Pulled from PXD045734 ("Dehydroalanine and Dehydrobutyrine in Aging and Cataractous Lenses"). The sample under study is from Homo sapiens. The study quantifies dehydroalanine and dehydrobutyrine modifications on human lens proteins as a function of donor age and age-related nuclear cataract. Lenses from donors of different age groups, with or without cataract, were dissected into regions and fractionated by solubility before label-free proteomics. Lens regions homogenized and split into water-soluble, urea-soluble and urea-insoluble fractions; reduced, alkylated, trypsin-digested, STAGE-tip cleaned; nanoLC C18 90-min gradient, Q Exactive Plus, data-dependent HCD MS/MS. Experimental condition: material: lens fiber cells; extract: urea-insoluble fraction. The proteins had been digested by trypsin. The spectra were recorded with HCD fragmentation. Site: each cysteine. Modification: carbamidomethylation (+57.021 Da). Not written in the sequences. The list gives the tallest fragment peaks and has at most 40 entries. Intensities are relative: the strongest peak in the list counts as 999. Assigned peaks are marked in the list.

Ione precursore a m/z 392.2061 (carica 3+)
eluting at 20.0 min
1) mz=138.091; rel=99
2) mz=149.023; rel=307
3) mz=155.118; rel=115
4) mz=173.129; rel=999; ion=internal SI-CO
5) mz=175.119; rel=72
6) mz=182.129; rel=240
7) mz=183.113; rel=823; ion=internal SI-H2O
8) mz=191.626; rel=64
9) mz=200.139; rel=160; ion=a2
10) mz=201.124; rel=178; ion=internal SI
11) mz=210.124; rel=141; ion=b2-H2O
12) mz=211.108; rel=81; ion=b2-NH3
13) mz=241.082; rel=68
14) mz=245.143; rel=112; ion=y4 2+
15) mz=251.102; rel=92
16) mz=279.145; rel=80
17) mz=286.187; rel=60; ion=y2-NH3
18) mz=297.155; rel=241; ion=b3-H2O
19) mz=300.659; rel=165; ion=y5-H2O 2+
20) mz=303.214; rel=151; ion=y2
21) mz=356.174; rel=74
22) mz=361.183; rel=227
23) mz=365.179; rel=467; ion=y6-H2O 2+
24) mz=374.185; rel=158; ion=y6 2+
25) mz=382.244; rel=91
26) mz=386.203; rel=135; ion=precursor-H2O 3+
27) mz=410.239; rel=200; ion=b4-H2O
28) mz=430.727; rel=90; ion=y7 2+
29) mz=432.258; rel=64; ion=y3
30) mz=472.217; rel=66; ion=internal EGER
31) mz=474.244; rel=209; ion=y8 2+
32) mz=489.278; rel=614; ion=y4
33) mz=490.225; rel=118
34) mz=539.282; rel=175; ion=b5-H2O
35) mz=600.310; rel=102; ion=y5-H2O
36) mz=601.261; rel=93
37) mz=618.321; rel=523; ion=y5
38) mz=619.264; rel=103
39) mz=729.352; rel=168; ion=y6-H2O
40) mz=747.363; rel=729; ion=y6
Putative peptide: QVSIEEGERK
Confidence: almost certain
Modified residues: none
Chemical formula: C48H83N15O19
Precursor error: -2.1 ppm
Cleavages seen: 7 of 9
Measured neutral mass: 1173.596 Da
Order not fixed by the main ion series: Q1-V2, R9-K10